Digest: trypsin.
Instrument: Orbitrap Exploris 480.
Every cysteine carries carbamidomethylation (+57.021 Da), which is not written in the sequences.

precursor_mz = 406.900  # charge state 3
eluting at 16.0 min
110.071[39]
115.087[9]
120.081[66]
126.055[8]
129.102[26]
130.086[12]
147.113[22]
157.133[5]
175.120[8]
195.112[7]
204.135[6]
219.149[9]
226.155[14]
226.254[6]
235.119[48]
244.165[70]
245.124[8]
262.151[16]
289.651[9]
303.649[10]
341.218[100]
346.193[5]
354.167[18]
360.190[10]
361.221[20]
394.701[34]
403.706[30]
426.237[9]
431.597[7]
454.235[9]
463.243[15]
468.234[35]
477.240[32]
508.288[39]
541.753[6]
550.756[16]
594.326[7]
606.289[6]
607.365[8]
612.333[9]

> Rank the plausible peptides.
EKVSPAVFVSR
Est. probability: 99%

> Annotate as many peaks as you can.
120.081 -> imm F, 175.120 -> y1, 245.124 -> y2-NH3, 262.151 -> y2, 361.221 -> y3, 426.237 -> b4-H2O, 508.288 -> y4, 594.326 -> b6-H2O, 607.365 -> y5, 612.333 -> b6